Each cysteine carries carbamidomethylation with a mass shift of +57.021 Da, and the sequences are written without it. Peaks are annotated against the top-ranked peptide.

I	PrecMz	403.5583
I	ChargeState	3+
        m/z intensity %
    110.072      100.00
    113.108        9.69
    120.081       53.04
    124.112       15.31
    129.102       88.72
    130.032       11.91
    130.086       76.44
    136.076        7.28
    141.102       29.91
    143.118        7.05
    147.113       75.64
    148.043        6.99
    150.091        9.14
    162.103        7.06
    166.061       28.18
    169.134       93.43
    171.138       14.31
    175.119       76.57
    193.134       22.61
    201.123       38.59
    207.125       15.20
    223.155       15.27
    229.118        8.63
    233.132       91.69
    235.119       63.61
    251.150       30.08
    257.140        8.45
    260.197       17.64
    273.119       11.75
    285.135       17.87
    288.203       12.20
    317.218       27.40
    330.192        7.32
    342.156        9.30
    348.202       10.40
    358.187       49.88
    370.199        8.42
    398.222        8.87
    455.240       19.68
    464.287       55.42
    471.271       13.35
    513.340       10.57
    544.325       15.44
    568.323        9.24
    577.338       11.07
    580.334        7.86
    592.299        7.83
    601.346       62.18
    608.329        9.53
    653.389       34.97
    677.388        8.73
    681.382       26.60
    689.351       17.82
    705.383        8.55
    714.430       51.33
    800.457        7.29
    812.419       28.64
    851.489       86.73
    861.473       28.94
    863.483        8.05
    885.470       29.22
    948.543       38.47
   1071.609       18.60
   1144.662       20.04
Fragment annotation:
- imm(H), 110.072
- imm(F), 120.081
- y1-H2O, 129.102
- y1-NH3, 130.086
- y1, 147.113
- PH-CO internal, 207.125
- HL-CO internal, 223.155
- a2, 233.132
- PH internal, 235.119
- HL internal, 251.150
- HF-CO internal, 257.140
- y2, 260.197
- HF internal, 285.135
- y3, 317.218
- HFG internal, 342.156
- LPH internal, 348.202
- LHF internal, 398.222
- LHFG internal, 455.240
- y4, 464.287
- b5-CH4SO, 544.325
- y5, 601.346
- b5, 608.329
- b6-CH4SO, 681.382
- PHLHFG internal, 689.351
- y6, 714.430
- y7, 851.489
- b8-CH4SO, 885.470
- y8, 948.543
Candidate sequences:
  M[Oxidation]LPHLHFGLK 0.98
Mods: oxidation on M1 | Elemental formula: C57H89N15O12S | Calculated mass: 1207.6536 Da | Precursor mass error: -0.4 ppm | Matched intensity: 62% | Precursor neutral mass: 1207.653 Da | Peptide ends: one end was not made by the enzyme

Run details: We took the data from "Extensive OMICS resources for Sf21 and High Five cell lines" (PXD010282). The study's record names Spodoptera frugiperda and Trichoplusia ni. The sample: strain: Sf21; material: cells; extract: tryptic peptides, high pH reversed-phase prefractionated; method: MaxQuant Andromeda peak list, HCD FTMS. For digestion, trypsin was used. Fragment peaks have been charge-reduced to 1+ wherever their charge could be determined.